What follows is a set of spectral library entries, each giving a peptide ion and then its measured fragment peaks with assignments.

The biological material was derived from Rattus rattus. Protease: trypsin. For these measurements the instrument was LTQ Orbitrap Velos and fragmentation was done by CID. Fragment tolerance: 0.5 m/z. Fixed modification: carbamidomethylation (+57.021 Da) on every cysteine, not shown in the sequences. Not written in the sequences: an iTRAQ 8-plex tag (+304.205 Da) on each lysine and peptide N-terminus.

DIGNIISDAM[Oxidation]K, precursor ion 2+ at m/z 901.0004
420.30	22	b1
451.36	6	y1
533.32	7	b2
590.43	3	b3
605.44	11	?
669.47	12	y3
670.47	3	y3 M+1
704.47	10	b4
705.47	3	b4 M+1
789.49	5	a5
807.53	5	?
817.57	15	b5
818.58	4	b5 M+1
860.02	4	?
860.72	5	?
866.01	5	?
869.28	100	?
870.10	8	?
871.50	7	y5
920.63	5	?
930.63	12	b6
931.59	4	b6 M+1
984.59	6	y6
985.56	3	y6 M+1
1132.64	20	b8
1133.65	10	b8 M+1
1203.63	4	b9
1204.67	6	?
1268.67	5	y9
1269.71	3	y9 M+1
1317.71	6	?
1318.74	4	?
1381.73	7	y10
1382.74	5	y10 M+1
1432.78	11	?
1433.75	7	?
1496.74	12	?
1497.76	9	?
1518.80	3	?
1582.74	4	?
Reliability: 0.99